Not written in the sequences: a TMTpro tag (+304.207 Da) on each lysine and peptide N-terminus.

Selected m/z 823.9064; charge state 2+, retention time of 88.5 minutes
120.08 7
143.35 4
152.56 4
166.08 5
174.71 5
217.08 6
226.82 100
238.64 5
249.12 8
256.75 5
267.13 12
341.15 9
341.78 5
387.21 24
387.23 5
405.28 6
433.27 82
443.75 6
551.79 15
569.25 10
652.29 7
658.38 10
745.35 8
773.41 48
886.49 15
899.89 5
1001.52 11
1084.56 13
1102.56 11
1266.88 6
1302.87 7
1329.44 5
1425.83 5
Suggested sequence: QPQDIDTMFTF
Estimated probability: 99%
Other possibilities: none
Mods: only the fixed ones
Elemental formula: C68[13C]7H112N14[15N]2O23S
Calculated monoisotopic mass: 1645.7982 Da
Precursor error: -0.0 ppm
Intensity explained: 53%
Backbone bonds with an ion: 8 of 10
Precursor neutral mass: 1645.798 Da
Order not fixed by the main ion series: P2-Q3, M8-F9
Fragment ions:
- b1, 433.27
- b4, 773.41
- b5, 886.49
- b7-H2O, 1084.56
- y2, 267.13
- b6, 1001.52
- b7, 1102.56
- b3, 658.38
- int PQDID, 569.25
- int PQD, 341.15
- y2-H2O, 249.12
- imm(F), 120.08
- int DT, 217.08
- a1, 405.28
- y1, 166.08

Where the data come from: The protein sample was treated with trypsin for digestion. Mass spectrometer used: Orbitrap Fusion Lumos.